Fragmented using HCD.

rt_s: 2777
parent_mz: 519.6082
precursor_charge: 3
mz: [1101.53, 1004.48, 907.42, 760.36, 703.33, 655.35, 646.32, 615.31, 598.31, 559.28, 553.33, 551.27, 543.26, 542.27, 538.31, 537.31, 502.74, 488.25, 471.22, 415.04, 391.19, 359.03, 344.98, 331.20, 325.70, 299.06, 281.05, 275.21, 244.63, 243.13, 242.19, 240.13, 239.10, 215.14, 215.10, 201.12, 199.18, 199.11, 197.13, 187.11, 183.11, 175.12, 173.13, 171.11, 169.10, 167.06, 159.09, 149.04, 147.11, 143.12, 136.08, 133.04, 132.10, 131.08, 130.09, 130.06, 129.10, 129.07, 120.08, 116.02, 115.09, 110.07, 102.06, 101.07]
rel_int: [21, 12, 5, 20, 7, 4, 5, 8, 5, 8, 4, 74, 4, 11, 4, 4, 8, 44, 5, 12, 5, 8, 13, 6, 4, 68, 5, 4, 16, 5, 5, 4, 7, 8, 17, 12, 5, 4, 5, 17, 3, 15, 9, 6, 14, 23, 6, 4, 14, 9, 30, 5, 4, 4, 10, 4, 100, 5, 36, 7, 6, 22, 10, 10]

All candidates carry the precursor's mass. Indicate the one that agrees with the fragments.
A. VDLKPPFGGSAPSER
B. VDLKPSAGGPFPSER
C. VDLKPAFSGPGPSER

Chosen: A (VDLKPPFGGSAPSER). Matched fragment ions of the b and y series: 17 for A, 11 for B and 11 for C.

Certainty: 99%
What each peak is: 175.12 y1, 391.19 y3, 488.25 y4, 244.63 y4(2+), 559.28 y5, 646.32 y6, 703.33 y7, 760.36 y8, 907.42 y9, 1004.48 y10, 502.74 y10(2+), 1101.53 y11, 551.27 y11(2+), 615.31 y12(2+), 215.10 b2, 553.33 b5, 325.70 b6(2+), 471.22 y4-NH3, 187.11 a2, 169.10 internal AP, 242.19 internal LK, 102.06 E immonium, 120.08 F immonium